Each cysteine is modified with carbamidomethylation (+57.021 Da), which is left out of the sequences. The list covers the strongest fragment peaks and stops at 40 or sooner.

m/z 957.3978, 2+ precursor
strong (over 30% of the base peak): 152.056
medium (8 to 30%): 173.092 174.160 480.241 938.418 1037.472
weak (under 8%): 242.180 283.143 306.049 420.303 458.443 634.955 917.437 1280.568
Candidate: ATGSSDDDQVDDDLFADK (prob. 90%)
Elemental formula: C77H116N20O37 | Theoretical neutral mass: 1912.7810 Da | Mass error: +0.0 ppm | Backbone bonds with an ion: 5 of 17 | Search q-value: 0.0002 | Source protein: RNA polymerase-associated protein RTF1 homolog (rtfo-1, G5EBY0) | Taxon: Caenorhabditis elegans | Measured neutral mass: 1912.781 Da
Fragment annotation: 173.092 b2, 480.241 y4, 938.418 y8, 1037.472 y9, 1280.568 y11

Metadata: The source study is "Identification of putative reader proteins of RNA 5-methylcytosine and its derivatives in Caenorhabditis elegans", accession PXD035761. Species sampled: Caenorhabditis elegans. RNA pulldown study to find proteins that read 5-methylcytosine (m5C) and its oxidised derivatives (hm5C, hm5Cm, f5C) in C. elegans. Biotinylated RNA baits carrying modified cytosines in single-strand, double-strand and loop contexts were incubated with whole-worm lysates from gravid adults, with beads-only and unmodified-C baits as controls, in biological triplicate. Experimental condition: material: whole worm lysate, RNA bait pulldown; time: gravid adult; medium: NGM plates with E. coli HB101. Proteolysis was carried out with trypsin. Acquired on Q Exactive. Fragment peaks have been charge-reduced to 1+ wherever their charge could be determined.